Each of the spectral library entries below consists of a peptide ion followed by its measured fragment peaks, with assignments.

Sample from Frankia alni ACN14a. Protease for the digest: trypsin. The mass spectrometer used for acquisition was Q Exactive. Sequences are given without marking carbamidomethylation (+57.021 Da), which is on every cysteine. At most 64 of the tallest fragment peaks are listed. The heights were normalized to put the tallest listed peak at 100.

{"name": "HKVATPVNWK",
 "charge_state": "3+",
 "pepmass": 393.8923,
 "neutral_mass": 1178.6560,
 "mz_array": [84.045,84.081,86.097,110.072,129.102,130.065,130.087,147.113,155.093,159.092,169.134,174.113,175.119,197.130,204.640,210.640,214.118,215.855,223.647,224.637,231.645,232.652,233.151,237.645,246.159,248.151,253.166,255.163,260.155,263.658,266.161,273.134,295.675,301.130,303.688,308.683,311.172,317.687,322.182,333.192,337.235,347.218,353.225,365.228,387.561,387.891,389.250,424.234,430.201,436.267,442.241,447.235,469.255,483.244,493.286,497.251,519.306,526.310,533.769,537.315,546.304,624.376,643.356,652.375],
 "intensity_array": [12,32,14,100,34,11,13,16,9,32,27,7,10,18,24,24,7,6,30,10,8,15,13,7,38,8,6,34,53,9,20,22,8,14,9,23,42,9,82,39,6,16,4,11,11,11,19,8,14,13,10,55,12,10,7,8,11,8,13,10,44,9,76,10],
 "assignment": ["","immonium K-NH3","","immonium H","y1-H2O","","y1-NH3","y1","","immonium W","internal PV-CO","b3-H2O^2","","internal PV","","","internal VN","","","","","","","","","b2-H2O","","","b5-H2O^2","","b2","internal NW-CO","","internal NW","","b6-H2O^2","internal PVN","b6^2","y5^2","y2","a3","b3-H2O","","b3","","precursor-H2O^3","","","","b4","","y3","","","","internal PVNW","b5-H2O","","","b5","y4","","y5",""]}
Estimated confidence: 0.99

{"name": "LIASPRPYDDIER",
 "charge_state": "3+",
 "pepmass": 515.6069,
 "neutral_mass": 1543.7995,
 "mz_array": [110.072,112.088,115.087,129.102,130.086,136.076,143.082,157.097,157.134,159.077,171.113,175.108,175.119,183.149,185.092,199.181,203.103,211.144,214.119,223.155,227.175,240.135,251.150,272.171,274.187,286.140,287.659,296.172,371.174,413.870,417.248,435.235,439.128,531.318,532.266,571.775,572.275,574.311,575.283,580.786,591.337,620.300,624.302,632.374,648.812,649.263,650.820,659.823,670.823,672.338,675.380,703.411,716.367,716.860,721.352,750.315,779.405,819.411,892.490,902.402,907.418,932.493,1012.442,1144.533],
 "intensity_array": [23,4,5,17,26,12,7,15,4,5,4,11,44,23,29,58,13,9,18,17,15,5,17,8,15,9,4,61,6,9,14,7,7,6,9,13,14,10,7,8,40,48,9,12,9,15,12,100,17,5,11,15,14,10,4,7,26,9,11,8,11,5,5,5],
 "assignment": ["","immonium R-NH3","","","","immonium Y","","","","","","","y1","","","a2","","","","","b2","","","","","","","","","","y3","","","","y4","y9-H2O^2","y9-NH3^2","","","y9^2","","","y10^2","","","","y11-H2O^2","y11^2","","","","","y12^2","","","","","","","","y7","","",""]}
Estimated confidence: 0.99